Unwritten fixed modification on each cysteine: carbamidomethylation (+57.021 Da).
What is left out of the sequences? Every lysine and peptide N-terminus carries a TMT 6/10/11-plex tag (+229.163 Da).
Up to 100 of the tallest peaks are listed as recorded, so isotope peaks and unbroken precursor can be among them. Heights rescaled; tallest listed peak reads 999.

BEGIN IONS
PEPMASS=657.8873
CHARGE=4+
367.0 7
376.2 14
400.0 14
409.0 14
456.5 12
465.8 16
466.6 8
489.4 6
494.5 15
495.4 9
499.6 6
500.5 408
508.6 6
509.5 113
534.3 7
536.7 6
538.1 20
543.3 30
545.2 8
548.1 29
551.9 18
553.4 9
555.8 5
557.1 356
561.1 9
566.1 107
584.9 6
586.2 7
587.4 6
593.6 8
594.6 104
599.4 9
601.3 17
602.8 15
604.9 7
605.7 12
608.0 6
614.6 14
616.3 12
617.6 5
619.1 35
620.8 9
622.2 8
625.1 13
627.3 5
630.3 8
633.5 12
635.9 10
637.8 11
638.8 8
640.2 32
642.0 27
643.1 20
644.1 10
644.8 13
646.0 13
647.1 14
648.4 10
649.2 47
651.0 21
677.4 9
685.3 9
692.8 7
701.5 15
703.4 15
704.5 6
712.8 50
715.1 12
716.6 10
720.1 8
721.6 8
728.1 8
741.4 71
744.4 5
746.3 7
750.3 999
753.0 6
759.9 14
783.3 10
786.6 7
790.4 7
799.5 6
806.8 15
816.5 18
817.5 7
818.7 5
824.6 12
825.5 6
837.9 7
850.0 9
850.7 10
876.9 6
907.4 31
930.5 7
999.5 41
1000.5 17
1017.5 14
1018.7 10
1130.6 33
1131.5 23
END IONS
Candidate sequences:
#1 IICSLNSLPTIGNGNLSLKR | 99%
Formula: C109[13C]8H204N30[15N]2O33S | Precursor mass error: +0.1 ppm | Share of listed intensity explained: 50% | Protein match: SED5-binding protein 3 (SFB3, P38810) | Position in protein: 435-454 | Organism: Saccharomyces cerevisiae
Ions assigned: 594.6 y9^2, 651.0 y10^2, 500.5 y12^3, 907.4 y15^2, 642.0 y10-H2O^2, 566.1 y8^2 or b8^2, 750.3 y12^2 or b12^2

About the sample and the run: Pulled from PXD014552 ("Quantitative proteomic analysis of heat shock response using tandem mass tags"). Derived from Saccharomyces cerevisiae. Conditions of this sample: run type: fraction series; method: TMT 2-plex, multinotch SPS-MS3, Orbitrap Fusion; fraction: super-fraction 10. Expect fragment mass errors of up to 0.5 m/z.